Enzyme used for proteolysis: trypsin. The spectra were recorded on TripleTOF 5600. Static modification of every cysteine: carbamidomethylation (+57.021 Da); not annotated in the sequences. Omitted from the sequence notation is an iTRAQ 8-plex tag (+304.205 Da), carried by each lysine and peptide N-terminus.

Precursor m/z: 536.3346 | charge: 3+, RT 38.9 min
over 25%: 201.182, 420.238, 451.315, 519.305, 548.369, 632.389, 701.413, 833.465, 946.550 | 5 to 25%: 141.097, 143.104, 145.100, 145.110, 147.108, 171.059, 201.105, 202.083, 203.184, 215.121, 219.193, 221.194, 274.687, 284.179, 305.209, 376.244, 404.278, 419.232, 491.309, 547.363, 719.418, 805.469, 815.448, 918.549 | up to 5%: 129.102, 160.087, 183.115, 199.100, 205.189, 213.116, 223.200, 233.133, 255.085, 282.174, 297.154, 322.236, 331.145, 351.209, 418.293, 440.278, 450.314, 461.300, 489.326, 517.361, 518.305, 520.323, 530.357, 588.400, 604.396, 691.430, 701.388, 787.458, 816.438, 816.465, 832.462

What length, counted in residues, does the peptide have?
A total of 9 residues.

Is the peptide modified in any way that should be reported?
No modifications to list.

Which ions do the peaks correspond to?
mz,ion
451.315,y(1)
548.369,y(2)
274.687,y(2) 2+
420.238,b(1)
519.305,b(2)
632.389,b(3)
719.418,b(4)
833.465,b(5)
946.550,b(6)
530.357,y(2)-H2O
701.413,b(4)-H2O
815.448,b(5)-H2O
816.438,b(5)-NH3
491.309,a(2)
604.396,a(3)
691.430,a(4)
805.469,a(5)
918.549,a(6)
202.083,internal SN
305.209,cleaved tag

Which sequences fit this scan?
DVLSNLIPK
Posterior probability: 0.99